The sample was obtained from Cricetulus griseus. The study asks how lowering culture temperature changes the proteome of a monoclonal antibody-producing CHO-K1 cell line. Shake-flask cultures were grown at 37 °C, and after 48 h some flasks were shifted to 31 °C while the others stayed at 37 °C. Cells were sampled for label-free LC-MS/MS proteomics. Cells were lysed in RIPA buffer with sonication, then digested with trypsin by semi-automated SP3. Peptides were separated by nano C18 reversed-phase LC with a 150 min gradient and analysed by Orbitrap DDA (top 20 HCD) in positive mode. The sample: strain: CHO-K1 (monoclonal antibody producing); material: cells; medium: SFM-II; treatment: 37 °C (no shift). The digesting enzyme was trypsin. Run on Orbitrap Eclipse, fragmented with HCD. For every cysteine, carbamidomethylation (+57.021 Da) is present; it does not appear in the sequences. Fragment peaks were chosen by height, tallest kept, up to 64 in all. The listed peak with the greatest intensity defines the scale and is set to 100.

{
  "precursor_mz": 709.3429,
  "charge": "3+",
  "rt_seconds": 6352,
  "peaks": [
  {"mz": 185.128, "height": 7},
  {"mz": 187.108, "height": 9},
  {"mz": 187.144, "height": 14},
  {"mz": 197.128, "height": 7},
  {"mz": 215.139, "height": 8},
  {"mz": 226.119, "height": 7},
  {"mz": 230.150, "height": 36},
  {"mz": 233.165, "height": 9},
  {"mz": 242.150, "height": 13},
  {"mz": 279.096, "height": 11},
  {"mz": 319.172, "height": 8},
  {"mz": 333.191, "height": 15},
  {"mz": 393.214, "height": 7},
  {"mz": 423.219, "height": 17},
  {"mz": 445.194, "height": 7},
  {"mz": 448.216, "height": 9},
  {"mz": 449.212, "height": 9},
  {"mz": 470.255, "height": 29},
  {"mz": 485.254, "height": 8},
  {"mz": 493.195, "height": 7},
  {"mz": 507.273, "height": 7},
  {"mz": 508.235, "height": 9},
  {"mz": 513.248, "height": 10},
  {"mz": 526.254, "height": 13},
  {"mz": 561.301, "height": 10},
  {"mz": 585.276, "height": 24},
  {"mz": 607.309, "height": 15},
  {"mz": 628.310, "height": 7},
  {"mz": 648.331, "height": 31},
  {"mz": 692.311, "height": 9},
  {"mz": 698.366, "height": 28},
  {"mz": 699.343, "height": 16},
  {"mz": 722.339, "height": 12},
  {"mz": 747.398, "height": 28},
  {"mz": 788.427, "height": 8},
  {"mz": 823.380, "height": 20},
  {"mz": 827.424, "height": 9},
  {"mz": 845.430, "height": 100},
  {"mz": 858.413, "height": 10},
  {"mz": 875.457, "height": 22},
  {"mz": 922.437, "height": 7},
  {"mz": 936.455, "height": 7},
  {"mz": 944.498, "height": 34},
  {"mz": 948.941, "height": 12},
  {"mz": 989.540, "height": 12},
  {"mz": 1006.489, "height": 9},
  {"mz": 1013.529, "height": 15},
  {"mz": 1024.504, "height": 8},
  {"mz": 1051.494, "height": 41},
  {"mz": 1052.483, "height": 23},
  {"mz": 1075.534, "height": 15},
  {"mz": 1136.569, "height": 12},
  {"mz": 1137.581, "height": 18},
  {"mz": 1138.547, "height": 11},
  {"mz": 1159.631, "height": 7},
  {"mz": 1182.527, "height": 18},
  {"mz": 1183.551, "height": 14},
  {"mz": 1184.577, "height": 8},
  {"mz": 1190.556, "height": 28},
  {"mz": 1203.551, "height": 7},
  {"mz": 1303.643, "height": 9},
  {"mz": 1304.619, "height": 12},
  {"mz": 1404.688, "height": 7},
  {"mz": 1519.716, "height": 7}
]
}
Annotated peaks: 333.191 [y2 +WK], 470.255 [y3 +H], 585.276 [y4 +D], 698.366 [y5 +L], 845.430 [y6 +F], 423.219 [y6++], 944.498 [y7 +V], 1075.534 [y8 +M], 1190.556 [y9 +D], 1303.643 [y10 +L], 1404.688 [y11 +T], 1519.716 [y12 +D], 948.941 [y15++ +YDV], 230.150 [b2 +TK], 393.214 [b3 +Y], 508.235 [b4 +D], 607.309 [b5 +V], 722.339 [b6 +D], 823.380 [b7 +T], 936.455 [b8 +L], 1051.494 [b9 +D], 526.254 [b9++], 1182.527 [b10 +M], 827.424 [y6-H2O], 858.413 [y14-H2O++], 187.144 [int TL-CO], 197.128 [int TL-H2O], 215.139 [int TL], 279.096 [int YD], 445.194 [int DTLD]
Proposed peptide: TKYDVDTLDMVFLDHWK
Probability correct: 0.99
Chemical formula: C98H144N22O29S; Theoretical neutral mass: 2125.0190 Da; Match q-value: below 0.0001
Further peaks fit a co-eluting peptide: FPHPSQLDTLIQVSIESGR (3+, m/z 708.70): 319.172 [y3], 448.216 [y4], 561.301 [y5], 648.331 [y6], 747.398 [y7], 875.457 [y8], 922.437 [b8], 1136.569 [b10]